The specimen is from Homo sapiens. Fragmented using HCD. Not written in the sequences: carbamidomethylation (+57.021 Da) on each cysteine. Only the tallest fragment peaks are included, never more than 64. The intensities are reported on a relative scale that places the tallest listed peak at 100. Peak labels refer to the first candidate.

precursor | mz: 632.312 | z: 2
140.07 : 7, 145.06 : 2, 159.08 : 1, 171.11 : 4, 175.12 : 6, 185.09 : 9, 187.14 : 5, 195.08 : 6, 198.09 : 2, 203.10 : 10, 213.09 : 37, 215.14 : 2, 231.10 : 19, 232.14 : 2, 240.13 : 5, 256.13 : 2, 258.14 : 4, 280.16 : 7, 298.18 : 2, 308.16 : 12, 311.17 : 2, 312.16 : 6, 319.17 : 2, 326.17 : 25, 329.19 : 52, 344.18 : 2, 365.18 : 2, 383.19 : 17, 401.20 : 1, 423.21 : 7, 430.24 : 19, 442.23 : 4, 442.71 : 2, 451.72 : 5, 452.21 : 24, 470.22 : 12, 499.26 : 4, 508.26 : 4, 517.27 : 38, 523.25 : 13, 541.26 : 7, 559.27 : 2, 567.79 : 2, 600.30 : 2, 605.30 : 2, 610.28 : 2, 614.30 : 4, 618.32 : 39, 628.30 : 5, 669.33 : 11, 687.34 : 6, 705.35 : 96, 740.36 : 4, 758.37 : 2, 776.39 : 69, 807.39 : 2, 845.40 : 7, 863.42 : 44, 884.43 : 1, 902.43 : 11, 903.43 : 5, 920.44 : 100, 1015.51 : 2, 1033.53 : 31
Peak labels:
145.06	int. GS
159.08	int. SA
171.11	int. LG
175.12	y1
187.14	int. TL-CO
203.10	a2
213.09	b2-H2O
215.14	int. TL
231.10	b2
232.14	y2
240.13	int. LGS-H2O
256.13	int. TPG
258.14	int. LGS
312.16	y3-NH3
326.17	b3-H2O
329.19	y3
344.18	b3
383.19	b4-H2O
401.20	b4
423.21	y9-H2O++
430.24	y4
451.72	y10-H2O++
452.21	y10-NH3++
470.22	b5-H2O
499.26	y5-H2O
508.26	y11-H2O++
517.27	y5
541.26	b6-H2O
559.27	b6
567.79	y12++
600.30	y6-H2O
618.32	y6
628.30	b7-H2O
687.34	y7-H2O
705.35	y7
758.37	y8-H2O
776.39	y8
845.40	y9-H2O
863.42	y9
902.43	y10-H2O
920.44	y10
1015.51	y11-H2O
1033.53	y11
Candidate sequences:
1. ETLGSASTSTPGR - 99%
PTMs: none | Chemical formula: C50H86N16O22 | Intensity explained: 88% | Protein's organism: Homo sapiens